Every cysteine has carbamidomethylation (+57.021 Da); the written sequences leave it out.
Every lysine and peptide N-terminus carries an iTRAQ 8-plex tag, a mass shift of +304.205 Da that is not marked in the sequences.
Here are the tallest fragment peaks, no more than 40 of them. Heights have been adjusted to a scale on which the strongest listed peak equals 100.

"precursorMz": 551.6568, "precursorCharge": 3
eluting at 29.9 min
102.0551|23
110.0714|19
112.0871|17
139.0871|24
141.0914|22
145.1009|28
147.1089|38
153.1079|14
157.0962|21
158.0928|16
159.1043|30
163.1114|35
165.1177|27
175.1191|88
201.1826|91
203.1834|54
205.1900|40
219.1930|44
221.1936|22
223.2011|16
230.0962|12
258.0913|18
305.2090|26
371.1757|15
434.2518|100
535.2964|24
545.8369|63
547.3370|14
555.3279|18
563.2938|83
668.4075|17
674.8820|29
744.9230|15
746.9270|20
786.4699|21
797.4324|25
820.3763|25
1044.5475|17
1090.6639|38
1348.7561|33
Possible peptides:
  EEPCLLKR (prob. 95%)
Modifications: only the fixed ones | Formula: C58[13C]14H125N19[15N]2O20S | Monoisotopic mass: 1651.9541 Da | Bond coverage: 4 of 7 | Measured neutral mass: 1651.949 Da | Order not shown by the fragments: P3-C4, L5-K7
Matched peaks: 102.06 imm. E, 112.09 imm. R-NH3, 158.09 y1-NH3, 175.12 y1, 305.21 intact tag, 434.25 b1, 535.30 a2, 545.84 y6²⁺, 563.29 b2, 820.38 b4, 1090.66 y6

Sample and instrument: The origin of the sample is Capra hircus. Sample details: strain: Anhui white goat; material: ovary; itraq mix: prepubertal and pubertal ovaries. Digestion of the proteins employed trypsin. These spectra were measured on Q Exactive HF.